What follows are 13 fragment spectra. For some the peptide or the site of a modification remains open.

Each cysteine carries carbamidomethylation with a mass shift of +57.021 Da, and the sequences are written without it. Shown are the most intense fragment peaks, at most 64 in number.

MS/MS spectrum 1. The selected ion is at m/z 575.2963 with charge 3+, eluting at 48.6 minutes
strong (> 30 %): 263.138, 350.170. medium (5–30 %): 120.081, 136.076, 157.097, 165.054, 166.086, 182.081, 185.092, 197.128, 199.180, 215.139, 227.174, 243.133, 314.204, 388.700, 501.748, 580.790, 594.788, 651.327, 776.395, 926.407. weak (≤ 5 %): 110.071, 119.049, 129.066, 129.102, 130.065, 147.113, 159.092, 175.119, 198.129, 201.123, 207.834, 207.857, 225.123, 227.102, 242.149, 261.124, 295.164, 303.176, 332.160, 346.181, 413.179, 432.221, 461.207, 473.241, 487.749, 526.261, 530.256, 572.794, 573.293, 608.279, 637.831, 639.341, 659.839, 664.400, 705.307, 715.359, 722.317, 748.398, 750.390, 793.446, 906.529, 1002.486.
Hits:
  RWPAQHPEWLQLY: 0.99
Chemical formula: C83H114N22O19
Monoisotopic mass: 1722.8631 Da
Peak labels: 501.748 b8²⁺, 594.788 b9²⁺, 182.081 y1, 776.395 b6, 136.076 immonium Y, 651.327 b10²⁺, 388.700 b6²⁺, 715.359 b11²⁺, 110.071 immonium H, 639.341 b5, 413.179 PEW internal, 295.164 y2, 1002.486 b8, 748.398 a6, 159.092 immonium W

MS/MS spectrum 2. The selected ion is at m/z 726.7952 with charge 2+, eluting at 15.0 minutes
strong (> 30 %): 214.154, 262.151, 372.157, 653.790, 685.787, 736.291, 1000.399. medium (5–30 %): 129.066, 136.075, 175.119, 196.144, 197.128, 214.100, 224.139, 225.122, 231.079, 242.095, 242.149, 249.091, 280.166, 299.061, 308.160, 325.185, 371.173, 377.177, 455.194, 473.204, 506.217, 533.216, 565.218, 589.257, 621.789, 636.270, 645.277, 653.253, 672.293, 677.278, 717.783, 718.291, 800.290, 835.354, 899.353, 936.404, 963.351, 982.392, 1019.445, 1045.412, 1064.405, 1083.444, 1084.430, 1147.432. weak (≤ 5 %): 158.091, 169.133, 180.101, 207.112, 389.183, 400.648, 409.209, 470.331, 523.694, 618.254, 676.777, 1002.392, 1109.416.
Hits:
  QLM[Oxidation]TYMM[Dioxidation]EDSR: 0.50
  QLM[Oxidation]TYM[Dioxidation]MEDSR: 0.40
Localization is not certain.
Peak labels for the first candidate: 262.151 y2, 372.157 b3-NH3, 214.154 a2, 800.290 y6, 224.139 b2-H2O, 1147.432 y9-CH4SO, 1064.405 y8, 242.149 b2, 963.351 y7, 377.177 y3, 506.217 y4, 175.119 y1, 249.091 M[Oxidation]T internal, 371.173 b3-H2O, 231.079 M[Oxidation]T-H2O internal, 225.122 b2-NH3, 473.204 b4-NH3, 325.185 b3-CH4SO, 718.291 precursor-H2O²⁺ isotope, 717.783 precursor-H2O²⁺, 136.075 immonium Y, 636.270 b5-NH3, 389.183 b3, 400.648 y6²⁺, 523.694 y8-H2O²⁺, 158.091 y1-NH3

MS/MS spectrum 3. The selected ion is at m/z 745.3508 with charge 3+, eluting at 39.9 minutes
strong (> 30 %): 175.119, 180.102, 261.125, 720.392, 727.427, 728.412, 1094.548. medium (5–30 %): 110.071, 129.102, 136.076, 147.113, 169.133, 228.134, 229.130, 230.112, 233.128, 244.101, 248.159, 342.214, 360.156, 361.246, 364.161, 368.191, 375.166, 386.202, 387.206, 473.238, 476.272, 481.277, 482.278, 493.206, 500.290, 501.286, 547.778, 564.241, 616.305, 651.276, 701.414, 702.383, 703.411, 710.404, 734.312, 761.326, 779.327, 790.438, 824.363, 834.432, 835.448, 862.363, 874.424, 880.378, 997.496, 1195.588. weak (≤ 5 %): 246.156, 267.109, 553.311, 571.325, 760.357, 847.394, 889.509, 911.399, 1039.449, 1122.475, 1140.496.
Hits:
  IM[Oxidation]PEHEASQTPYNPFDLTK: 0.99
Chemical formula: C99H148N24O33S
Monoisotopic mass: 2233.0361 Da
Peak labels: 720.392 y6, 261.125 b2, 1094.548 y9, 129.102 y1-H2O, 834.432 y7, 233.128 a2, 375.166 PYN internal, 360.156 PFD internal, 547.778 y9²⁺, 564.241 PEHEA internal, 997.496 y8, 110.071 immonium H, 493.206 PEHE internal, 702.383 y6-H2O, 248.159 y2, 136.076 immonium Y, 476.272 y4, 147.113 y1, 361.246 y3, 651.276 PEHEAS internal, 874.424 y15²⁺, 364.161 PEH internal, 734.312 PYNPFD internal, 1195.588 y10, 473.238 PFDL internal, 824.363 b7, 1039.449 b9, 1122.475 b10-H2O, 760.357 b7-CH4SO, 847.394 b8-CH4SO, 911.399 b8, 1140.496 b10

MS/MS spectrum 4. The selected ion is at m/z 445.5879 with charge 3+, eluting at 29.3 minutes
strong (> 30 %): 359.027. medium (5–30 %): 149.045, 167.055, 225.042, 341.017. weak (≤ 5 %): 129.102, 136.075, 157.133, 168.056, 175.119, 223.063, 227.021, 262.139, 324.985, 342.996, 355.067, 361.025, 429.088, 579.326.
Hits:
  AIVKDDIYQIR picked at isotope +1: 0.50
Peak labels: 136.075 immonium Y, 157.133 a2, 175.119 y1, 579.326 y4

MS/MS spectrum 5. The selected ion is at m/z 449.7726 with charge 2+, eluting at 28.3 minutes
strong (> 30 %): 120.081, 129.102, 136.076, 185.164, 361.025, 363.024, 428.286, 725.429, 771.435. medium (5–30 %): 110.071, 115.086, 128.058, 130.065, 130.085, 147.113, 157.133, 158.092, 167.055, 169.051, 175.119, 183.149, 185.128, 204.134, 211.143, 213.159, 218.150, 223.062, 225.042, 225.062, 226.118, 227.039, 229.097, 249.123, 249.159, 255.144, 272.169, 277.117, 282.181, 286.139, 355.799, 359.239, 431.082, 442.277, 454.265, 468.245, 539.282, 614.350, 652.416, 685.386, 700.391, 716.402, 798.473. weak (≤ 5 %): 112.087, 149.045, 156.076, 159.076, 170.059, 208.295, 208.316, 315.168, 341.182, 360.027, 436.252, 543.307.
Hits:
  VLAADPLAK picked at isotope +1: 0.90
Chemical formula: C41H72N10O12
Monoisotopic mass: 896.5331 Da
Peak labels: 185.164 a2, 428.286 y4, 129.102 y1-H2O, 685.386 y7, 213.159 b2, 130.085 y1-NH3, 218.150 y2, 147.113 y1, 614.350 y6, 798.473 y8, 543.307 y5

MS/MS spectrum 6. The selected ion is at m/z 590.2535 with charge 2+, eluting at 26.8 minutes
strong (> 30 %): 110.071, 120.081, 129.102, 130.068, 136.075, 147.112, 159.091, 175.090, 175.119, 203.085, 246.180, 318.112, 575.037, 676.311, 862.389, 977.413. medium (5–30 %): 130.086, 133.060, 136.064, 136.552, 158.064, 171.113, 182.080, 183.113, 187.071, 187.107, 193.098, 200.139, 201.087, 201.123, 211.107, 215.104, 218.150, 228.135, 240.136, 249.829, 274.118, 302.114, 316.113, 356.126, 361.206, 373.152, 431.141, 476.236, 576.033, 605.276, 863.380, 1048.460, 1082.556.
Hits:
  MADWAEDDVK: 0.99
Chemical formula: C50H74N12O19S
Monoisotopic mass: 1178.4914 Da
Peak labels: 175.090 a2, 676.311 y6, 246.180 y2, 977.413 y8, 862.389 y7, 159.091 immonium W, 129.102 y1-H2O, 147.112 y1, 203.085 b2, 318.112 b3, 274.118 DW-CO internal, 605.276 y5, 130.086 y1-NH3, 1048.460 y9, 373.152 ADW internal, 361.206 y3, 476.236 y4, 431.141 AEDD internal, 201.087 AE internal, 302.114 DW internal, 187.071 AD internal, 316.113 AED internal

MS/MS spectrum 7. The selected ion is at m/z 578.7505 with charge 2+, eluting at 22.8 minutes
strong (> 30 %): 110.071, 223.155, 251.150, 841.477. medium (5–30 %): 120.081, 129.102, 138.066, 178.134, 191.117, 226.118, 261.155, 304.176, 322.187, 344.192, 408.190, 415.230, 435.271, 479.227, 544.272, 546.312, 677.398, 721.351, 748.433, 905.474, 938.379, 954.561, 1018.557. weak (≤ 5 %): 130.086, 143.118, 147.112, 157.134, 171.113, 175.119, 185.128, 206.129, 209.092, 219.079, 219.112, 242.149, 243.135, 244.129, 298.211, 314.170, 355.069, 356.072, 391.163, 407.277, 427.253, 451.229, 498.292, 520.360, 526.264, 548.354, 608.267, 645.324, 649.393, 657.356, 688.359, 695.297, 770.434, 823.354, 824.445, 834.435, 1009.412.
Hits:
  FADQDEFER: 0.85
Chemical formula: C50H69N13O19
Monoisotopic mass: 1155.4833 Da
Peak labels: 120.081 immonium F, 938.379 y7, 191.117 a2, 175.119 y1, 1009.412 y8, 695.297 y5, 219.112 b2, 823.354 y6, 451.229 y3

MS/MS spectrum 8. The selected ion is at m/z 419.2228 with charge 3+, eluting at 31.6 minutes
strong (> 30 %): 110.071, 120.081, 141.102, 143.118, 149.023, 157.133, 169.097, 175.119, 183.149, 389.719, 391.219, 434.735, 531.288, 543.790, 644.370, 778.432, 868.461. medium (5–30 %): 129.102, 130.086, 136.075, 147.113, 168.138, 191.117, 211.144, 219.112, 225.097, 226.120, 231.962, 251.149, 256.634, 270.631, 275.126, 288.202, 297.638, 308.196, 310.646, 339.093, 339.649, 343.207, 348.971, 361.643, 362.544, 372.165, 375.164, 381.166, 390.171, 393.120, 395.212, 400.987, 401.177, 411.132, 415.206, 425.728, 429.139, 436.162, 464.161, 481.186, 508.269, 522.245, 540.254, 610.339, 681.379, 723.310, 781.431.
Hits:
  APAFSHLLNER picked at isotope +1: 0.90
Chemical formula: C56H87N17O16
Monoisotopic mass: 1253.6517 Da
Peak labels: 531.288 y4, 644.370 y5, 141.102 a2, 110.071 immonium H, 175.119 y1, 169.097 b2, 120.081 immonium F, 391.219 y6²⁺, 434.735 y7²⁺, 543.790 y9²⁺, 868.461 y7, 395.212 y10³⁺, 191.117 AF-CO internal, 225.097 SH internal, 781.431 y6, 508.269 y8²⁺, 540.254 PAFSH internal, 372.165 FSH internal, 401.177 y3-NH3, 219.112 AF internal, 251.149 HL internal, 425.728 y7-H2O²⁺

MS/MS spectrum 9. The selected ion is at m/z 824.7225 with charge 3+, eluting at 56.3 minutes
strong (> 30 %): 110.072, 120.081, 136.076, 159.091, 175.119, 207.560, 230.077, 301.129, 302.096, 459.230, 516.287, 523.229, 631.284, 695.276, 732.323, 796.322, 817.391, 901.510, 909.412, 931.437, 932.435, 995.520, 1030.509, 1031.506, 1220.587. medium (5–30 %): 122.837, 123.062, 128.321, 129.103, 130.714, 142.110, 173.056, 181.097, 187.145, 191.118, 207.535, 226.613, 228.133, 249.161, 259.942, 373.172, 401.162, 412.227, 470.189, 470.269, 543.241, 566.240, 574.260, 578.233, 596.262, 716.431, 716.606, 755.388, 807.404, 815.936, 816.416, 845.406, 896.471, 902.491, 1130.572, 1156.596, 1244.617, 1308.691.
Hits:
  GDEVQNGFYLQPTLITGDNSM[Oxidation]R picked at isotope +1: 0.70
  GDEVQN[Deamidated]GFYLQPTLITGDNSM[Oxidation]R: 0.20
A deamidated peptide is hard to tell from a heavier isotope of the unmodified one.
Peak labels for the first candidate: 302.096 b3, 796.322 y7, 732.323 y7-CH4SO, 136.076 immonium Y, 120.081 immonium F, 695.276 y6, 523.229 y4, 459.230 y4-CH4SO, 909.412 y8, 175.119 y1, 1220.587 y11, 845.406 y8-CH4SO, 1156.596 y11-CH4SO, 173.056 b2, 401.162 b4, 574.260 y5-CH4SO, 373.172 a4

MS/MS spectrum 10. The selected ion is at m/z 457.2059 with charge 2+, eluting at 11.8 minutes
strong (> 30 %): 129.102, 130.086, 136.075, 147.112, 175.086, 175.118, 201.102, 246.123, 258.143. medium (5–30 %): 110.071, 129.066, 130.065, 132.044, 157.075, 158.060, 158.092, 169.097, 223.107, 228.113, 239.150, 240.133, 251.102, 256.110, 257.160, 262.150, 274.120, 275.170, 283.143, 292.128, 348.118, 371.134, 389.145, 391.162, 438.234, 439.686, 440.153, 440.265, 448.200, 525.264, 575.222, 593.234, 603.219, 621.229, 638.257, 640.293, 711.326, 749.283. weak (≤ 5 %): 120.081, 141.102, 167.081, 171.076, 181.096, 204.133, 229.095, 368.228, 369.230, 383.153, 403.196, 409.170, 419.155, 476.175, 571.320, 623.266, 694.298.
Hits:
  W[Oxidation]ADSYQK: 0.90
Chemical formula: C41H56N10O14
Monoisotopic mass: 912.3977 Da
Peak labels: 175.086 a1, 129.102 y1-H2O, 136.075 immonium Y, 246.123 a2, 147.112 y1, 130.086 y1-NH3, 258.143 y2-NH3, 448.200 precursor-H2O²⁺, 640.293 y5, 371.134 b3-H2O, 711.326 y6, 525.264 y4, 275.170 y2, 257.160 y2-H2O, 274.120 b2, 621.229 b5-H2O, 292.128 YQ internal, 256.110 b2-H2O, 438.234 y3, 223.107 SY-CO internal, 749.283 b6-H2O, 389.145 b3, 251.102 SY internal, 623.266 y5-NH3, 694.298 y6-NH3, 476.175 b4

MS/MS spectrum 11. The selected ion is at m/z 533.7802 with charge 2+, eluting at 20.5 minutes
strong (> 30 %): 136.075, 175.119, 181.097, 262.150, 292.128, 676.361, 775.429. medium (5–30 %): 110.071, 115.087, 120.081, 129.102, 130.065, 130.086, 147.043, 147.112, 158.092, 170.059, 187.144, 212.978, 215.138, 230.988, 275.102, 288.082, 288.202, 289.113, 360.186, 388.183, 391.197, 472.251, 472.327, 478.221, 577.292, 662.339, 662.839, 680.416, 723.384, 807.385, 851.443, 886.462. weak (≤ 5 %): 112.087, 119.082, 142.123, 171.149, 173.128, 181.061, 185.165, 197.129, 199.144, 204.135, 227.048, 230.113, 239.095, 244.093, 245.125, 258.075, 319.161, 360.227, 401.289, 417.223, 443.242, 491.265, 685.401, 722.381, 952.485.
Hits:
  YQVVVTDSR: 0.99
Chemical formula: C46H75N13O16
Monoisotopic mass: 1065.5455 Da
Peak labels: 136.075 immonium Y, 262.150 y2, 292.128 b2, 775.429 y7, 676.361 y6, 175.119 y1, 577.292 y5, 275.102 b2-NH3, 391.197 b3, 478.221 y4, 886.462 y8-NH3, 158.092 y1-NH3, 472.251 b4-H2O, 199.144 VV internal, 112.087 immonium R-NH3, 443.242 y8-H2O²⁺, 245.125 y2-NH3, 171.149 VV-CO internal

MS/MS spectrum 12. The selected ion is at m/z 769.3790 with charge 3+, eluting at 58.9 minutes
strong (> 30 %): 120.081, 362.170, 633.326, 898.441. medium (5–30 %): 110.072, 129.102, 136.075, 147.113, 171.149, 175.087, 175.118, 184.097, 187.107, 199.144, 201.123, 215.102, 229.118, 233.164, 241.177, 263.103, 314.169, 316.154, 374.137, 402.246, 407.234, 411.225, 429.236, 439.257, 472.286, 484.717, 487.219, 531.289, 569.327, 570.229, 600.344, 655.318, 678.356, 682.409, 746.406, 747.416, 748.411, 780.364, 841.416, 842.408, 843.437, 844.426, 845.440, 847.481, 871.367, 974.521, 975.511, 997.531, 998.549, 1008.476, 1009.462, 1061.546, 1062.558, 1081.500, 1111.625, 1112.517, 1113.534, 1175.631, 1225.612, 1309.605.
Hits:
  VW[Oxidation]PHGDYPLIDVGYFELNR: 0.60
Peak labels: 120.081 immonium F, 898.441 y7, 678.356 y5, 136.075 immonium Y, 1112.517 y9, 175.118 y1, 871.367 b7, 841.416 y6, 531.289 y4, 1081.500 b9, 110.072 immonium H, 570.229 PHGDY internal, 402.246 y3, 439.257 PLID internal, 1225.612 y10, 484.717 b8²⁺, 655.318 b11²⁺, 1309.605 b11

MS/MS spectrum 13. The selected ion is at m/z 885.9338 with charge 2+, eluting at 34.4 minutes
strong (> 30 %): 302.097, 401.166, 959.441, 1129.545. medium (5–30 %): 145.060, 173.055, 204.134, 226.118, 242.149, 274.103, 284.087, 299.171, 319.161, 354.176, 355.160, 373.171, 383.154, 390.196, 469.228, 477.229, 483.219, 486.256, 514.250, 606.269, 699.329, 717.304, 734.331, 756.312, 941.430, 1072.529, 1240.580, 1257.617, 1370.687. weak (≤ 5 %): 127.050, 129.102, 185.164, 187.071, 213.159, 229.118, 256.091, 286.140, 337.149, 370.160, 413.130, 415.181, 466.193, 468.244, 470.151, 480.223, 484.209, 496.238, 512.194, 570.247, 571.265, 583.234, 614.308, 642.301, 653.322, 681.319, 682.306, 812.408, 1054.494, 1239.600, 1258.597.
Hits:
  N[Deamidated]GEVIQGLPQQESADGK: 0.98
Chemical formula: C73H119N21O30
Monoisotopic mass: 1769.8432 Da
Peak labels: 959.441 y9, 302.097 b3, 401.166 b4, 1129.545 y11, 1240.580 y12-NH3, 373.171 y4-NH3, 477.229 y5, 514.250 b5, 486.256 a5, 483.219 PQQE internal, 299.171 IQG internal, 354.176 PQQ internal, 173.055 b2, 606.269 y6, 204.134 y2, 941.430 y9-H2O, 1370.687 y13, 734.331 y7, 226.118 PQ internal, 274.103 a3, 699.329 b7, 1072.529 y10, 383.154 b4-H2O, 717.304 y7-NH3, 390.196 y4, 145.060 a2, 319.161 y3, 242.149 IQ internal, 284.087 b3-H2O, 229.118 EV internal, 286.140 GEV internal, 1239.600 y12-H2O, 682.306 b7-NH3, 187.071 GE internal, 570.247 PQQES internal, 812.408 b8, 642.301 b6, 213.159 VI internal, 681.319 b7-H2O, 496.238 b5-H2O, 129.102 y1-H2O, 480.223 y9²⁺, 185.164 VI-CO internal

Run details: Protein digestion was performed with trypsin. Tandem mass spectra were obtained on Q Exactive by means of HCD fragmentation.